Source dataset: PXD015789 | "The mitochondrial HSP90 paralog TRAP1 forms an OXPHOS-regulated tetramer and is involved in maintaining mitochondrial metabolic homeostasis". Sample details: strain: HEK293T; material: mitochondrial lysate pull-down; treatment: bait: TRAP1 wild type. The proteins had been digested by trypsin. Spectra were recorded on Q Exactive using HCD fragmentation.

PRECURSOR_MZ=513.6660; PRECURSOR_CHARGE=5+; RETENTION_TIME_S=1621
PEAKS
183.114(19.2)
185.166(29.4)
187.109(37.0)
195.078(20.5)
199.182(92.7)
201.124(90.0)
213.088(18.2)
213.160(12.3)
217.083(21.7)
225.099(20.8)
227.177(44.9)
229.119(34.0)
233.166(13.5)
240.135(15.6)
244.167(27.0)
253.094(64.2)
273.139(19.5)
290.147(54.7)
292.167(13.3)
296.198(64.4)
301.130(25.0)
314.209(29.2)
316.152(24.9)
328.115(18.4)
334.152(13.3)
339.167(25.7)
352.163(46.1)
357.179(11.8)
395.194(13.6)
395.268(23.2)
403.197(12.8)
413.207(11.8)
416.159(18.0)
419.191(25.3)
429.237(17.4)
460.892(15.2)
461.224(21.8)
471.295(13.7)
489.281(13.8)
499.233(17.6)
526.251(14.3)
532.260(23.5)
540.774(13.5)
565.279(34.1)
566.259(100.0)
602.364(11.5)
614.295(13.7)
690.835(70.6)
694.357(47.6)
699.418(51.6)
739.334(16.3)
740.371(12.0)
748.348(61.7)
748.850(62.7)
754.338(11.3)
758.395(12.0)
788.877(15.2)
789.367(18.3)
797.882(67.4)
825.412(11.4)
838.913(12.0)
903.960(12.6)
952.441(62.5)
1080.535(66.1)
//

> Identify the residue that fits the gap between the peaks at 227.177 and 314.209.
The spacing of 87.032 matches serine (S), whose residue mass is 87.032.

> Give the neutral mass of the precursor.
Result 2563.294 Da; calc: (m/z − 1.00728) × 5.

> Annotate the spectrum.
290.147,y2
419.191,y3
566.259,y4
694.357,y5
952.441,y7
1080.535,y8
540.774,y8^2+
690.835,y10^2+
460.892,y10^3+
748.348,y11^2+
499.233,y11^3+
797.882,y12^2+
532.260,y12^3+
565.279,y13^3+
903.960,y14^2+
227.177,b2
314.209,b3
758.395,b7
339.167,y5-17^2+
403.197,y6-18^2+
788.877,y12-18^2+
789.367,y12-17^2+
296.198,b3-18
395.268,b4-18
199.182,a2
183.114,IS-18 internal
185.166,IV-28 internal
187.109,SV internal
201.124,IS internal
213.160,IV internal
217.083,TD internal
225.099,DH-28 internal
229.119,VE internal
253.094,DH internal
292.167,YK internal
301.130,HY internal
316.152,SVE internal
352.163,VDH internal
416.159,DHY internal
429.237,ISVE internal
461.224,y10^3+ iso1
748.850,y11^2+ iso1

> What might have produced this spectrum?
LISVETDIVVDHYKEEKFEDR (near certain)

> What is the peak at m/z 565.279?
The peak at m/z 565.279 is y13^3+: the last 13 residues (VVDHYKEEKFEDR), charge 3+.

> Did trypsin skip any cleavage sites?
Missed cleavages: 2; C-terminal to K14 and K17.

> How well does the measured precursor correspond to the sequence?
+5.1 ppm, based on a calculated m/z of 513.6634.

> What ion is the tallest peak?
What appears at m/z 566.259 is y4, namely the last 4 residues (FEDR), charge 1+.